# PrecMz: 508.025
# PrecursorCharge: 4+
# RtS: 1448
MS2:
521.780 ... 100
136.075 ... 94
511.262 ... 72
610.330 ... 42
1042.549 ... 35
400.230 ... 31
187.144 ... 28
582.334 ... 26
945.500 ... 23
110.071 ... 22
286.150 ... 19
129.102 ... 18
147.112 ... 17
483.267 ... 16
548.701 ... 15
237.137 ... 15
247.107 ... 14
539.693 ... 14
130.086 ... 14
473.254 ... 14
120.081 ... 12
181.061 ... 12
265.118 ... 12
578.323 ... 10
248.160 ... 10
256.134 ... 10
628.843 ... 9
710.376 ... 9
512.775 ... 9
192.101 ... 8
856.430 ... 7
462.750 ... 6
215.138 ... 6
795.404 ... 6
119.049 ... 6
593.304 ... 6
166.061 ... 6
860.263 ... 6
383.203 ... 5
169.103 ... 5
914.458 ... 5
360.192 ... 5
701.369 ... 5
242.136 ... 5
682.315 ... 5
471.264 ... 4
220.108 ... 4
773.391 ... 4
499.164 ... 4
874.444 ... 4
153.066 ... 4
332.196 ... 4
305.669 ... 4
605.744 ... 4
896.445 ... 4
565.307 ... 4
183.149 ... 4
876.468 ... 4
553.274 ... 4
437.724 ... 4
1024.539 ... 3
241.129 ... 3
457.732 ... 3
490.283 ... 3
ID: REPQVYTLPPSRDELTK
Est. probability: 0.99
Close rivals: none
Mods: none; Intensity explained: 76%
Labelled peaks: 521.780 is y9++; 136.075 is immonium Y; 511.262 is b4+; 610.330 is b5+; 1042.549 is y9+; 187.144 is TL-CO internal; 582.334 is a5+; 945.500 is y8+; 286.150 is b2+; 129.102 is y1-H2O+; 147.112 is y1+; 483.267 is a4+; 237.137 is y4-NH3++; 247.107 is YT-H2O internal; 130.086 is y1-NH3+; 473.254 is y8++; 265.118 is YT internal; 578.323 is y10++; 248.160 is y2+; 256.134 is b4++; 628.843 is y11++; 710.376 is y12++; 512.775 is y9-H2O++; 856.430 is b7-H2O+; 215.138 is TL internal; 593.304 is b5-NH3+; 383.203 is b3+; 701.369 is y12-H2O++; 682.315 is PPSRDE internal; 773.391 is b6+; 874.444 is b7+; 305.669 is b5++; 553.274 is PPSRD internal; 437.724 is b7++; 1024.539 is y9-H2O+; 490.283 is y4+

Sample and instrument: The biological material was derived from Homo sapiens. Recorded for this sample: material: urine; clinical group: healthy; extract: protein fraction (ultrafiltration retentate, digested); fraction: fraction 7-9; method: LC-MS/MS, Q Exactive. Acquired with HCD fragmentation.